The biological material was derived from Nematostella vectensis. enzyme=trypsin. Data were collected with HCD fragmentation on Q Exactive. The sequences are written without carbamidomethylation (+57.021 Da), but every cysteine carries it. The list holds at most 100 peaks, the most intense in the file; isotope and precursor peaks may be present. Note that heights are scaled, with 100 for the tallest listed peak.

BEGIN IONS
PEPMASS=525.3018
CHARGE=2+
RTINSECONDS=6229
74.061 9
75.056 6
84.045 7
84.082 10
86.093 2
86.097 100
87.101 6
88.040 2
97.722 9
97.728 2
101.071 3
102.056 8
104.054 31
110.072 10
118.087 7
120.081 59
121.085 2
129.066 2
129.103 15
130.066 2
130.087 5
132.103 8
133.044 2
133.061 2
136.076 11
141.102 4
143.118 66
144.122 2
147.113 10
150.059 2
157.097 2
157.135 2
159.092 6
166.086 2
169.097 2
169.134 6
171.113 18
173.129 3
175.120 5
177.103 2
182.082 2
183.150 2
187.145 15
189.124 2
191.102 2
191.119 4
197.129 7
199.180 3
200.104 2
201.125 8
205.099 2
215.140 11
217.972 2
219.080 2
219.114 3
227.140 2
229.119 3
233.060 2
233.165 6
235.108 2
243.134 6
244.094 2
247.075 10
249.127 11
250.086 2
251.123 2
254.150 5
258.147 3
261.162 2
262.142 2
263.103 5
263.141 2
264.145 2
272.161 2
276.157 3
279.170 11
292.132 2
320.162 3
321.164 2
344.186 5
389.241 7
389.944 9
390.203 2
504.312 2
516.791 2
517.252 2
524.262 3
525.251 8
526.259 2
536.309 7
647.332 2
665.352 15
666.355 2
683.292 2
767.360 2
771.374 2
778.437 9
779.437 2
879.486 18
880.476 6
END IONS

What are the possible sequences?
GITLEFLEK (99%)

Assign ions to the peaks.
86.097 L/I immonium, 143.118 a2+, 120.081 F immonium, 171.113 b2+, 879.486 y7+, 665.352 y5+, 187.145 int. IT-CO, 129.103 y1-H2O+, 215.140 int. IT, 147.113 y1+, 84.082 K-NH3 immonium, 778.437 y6+, 74.061 T immonium, 102.056 E immonium, 197.129 int. IT-H2O, 389.241 y3+, 536.309 y4+, 84.045 E-H2O immonium, 243.134 int. LE, 233.165 int. FL-CO, 87.101 L/I immonium isotope, 130.087 y1-NH3+, 254.150 b3-H2O+, 258.147 y2-H2O+, 276.157 y2+, 779.437 y6+ isotope, 666.355 y5+ isotope, 272.161 b3+, 390.203 int. LEF, 121.085 F immonium isotope, 516.791 prec-NH3++, 261.162 int. FL, 144.122 a2+ isotope

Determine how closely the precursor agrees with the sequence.
Calculated m/z 525.2975 implies an error of +8.2 ppm.